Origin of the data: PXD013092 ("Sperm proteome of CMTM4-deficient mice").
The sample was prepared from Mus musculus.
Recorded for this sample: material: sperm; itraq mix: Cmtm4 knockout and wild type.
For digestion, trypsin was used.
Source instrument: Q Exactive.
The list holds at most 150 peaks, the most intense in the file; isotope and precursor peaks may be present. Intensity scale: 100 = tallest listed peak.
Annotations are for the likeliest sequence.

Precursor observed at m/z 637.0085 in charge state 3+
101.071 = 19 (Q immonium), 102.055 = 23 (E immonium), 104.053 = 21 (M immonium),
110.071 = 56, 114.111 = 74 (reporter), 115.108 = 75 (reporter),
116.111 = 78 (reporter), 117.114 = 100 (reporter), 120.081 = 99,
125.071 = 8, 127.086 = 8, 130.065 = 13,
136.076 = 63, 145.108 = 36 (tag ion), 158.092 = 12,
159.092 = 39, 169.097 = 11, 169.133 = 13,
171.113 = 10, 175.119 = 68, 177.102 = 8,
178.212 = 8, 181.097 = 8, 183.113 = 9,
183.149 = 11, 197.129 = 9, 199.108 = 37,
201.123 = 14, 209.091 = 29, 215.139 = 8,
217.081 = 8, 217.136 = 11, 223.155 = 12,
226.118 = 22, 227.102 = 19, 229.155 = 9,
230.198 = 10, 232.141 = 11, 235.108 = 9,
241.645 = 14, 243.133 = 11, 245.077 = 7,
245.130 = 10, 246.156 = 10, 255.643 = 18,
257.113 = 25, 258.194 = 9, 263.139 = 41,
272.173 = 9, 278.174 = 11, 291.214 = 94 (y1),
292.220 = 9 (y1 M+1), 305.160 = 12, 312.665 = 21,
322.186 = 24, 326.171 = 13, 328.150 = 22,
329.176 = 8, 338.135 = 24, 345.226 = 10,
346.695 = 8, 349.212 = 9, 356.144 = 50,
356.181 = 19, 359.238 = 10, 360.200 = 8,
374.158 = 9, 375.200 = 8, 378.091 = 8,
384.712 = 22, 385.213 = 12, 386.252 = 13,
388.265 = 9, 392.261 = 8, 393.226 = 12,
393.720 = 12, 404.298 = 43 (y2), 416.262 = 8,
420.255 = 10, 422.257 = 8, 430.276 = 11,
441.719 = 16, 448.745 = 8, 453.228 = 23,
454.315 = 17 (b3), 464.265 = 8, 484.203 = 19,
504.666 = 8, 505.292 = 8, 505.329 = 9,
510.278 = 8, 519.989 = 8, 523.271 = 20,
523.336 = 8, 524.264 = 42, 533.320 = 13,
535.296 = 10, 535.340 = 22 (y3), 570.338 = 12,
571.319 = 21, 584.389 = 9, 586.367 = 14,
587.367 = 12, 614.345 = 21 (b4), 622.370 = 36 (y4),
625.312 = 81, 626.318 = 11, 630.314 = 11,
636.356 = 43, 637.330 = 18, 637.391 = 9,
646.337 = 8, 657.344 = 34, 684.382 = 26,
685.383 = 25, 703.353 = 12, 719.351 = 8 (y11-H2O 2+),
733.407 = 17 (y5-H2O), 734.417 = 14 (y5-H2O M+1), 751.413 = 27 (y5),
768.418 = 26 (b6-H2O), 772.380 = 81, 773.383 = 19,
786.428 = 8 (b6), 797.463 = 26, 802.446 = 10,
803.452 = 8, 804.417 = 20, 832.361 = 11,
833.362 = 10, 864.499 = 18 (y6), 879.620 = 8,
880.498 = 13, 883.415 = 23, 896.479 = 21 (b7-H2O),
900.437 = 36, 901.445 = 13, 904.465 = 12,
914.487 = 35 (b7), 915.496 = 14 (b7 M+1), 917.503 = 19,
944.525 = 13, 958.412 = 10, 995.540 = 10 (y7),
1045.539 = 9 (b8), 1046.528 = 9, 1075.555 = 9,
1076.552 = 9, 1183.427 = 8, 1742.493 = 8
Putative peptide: (+144.10)-PVIC(+57.02)ATQMLESMIK(+144.10)
Confidence: 0.99
Calculated monoisotopic mass: 1908.0126 Da; Bonds covered: 10 of 13; Protein: Pyruvate kinase PKM (Pkm, P52480); Protein positions: 323-336; Measured neutral mass: 1908.004 Da; Residues whose order the peaks leave open: P1-I3, A5-T6